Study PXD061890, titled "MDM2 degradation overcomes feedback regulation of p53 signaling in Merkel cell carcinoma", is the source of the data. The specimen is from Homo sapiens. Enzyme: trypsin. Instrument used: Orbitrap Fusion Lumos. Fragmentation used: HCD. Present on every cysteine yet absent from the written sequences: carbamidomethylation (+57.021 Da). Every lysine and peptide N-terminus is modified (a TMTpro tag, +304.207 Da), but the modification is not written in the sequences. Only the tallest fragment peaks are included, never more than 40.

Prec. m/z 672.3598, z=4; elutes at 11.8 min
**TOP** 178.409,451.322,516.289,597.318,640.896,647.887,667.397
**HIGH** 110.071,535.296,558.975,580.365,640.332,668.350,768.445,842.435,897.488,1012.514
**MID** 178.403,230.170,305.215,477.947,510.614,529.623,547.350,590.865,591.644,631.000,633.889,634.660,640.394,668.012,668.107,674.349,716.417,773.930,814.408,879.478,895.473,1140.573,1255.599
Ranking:
- KELNSNHDGADETSEK	very high, 99%
Modifications: only the fixed ones
Theoretical neutral mass: 2685.4027 Da
Explained intensity: 69%
Bond coverage: 12 of 15
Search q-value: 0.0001
Organism: Homo sapiens
Precursor neutral mass: 2685.410 Da
Fragment ions:
- y1, 451.322
- y2, 580.365
- y3, 667.397
- y4, 768.445
- y5, 897.488
- y6, 1012.514
- y8, 1140.573
- y9, 1255.599
- b4^2, 547.350
- b5^2, 590.865
- b6^2, 647.887
- b7^2, 716.417
- b7^3, 477.947
- b8^2, 773.930
- b8^3, 516.289
- b9^3, 535.296
- b10^3, 558.975
- b11^2, 895.473
- b11^3, 597.318
- b12^3, 640.332
- y5-H2O, 879.478
- precursor-NH3^4, 668.107
- imm(H), 110.071
- tag ion, 305.215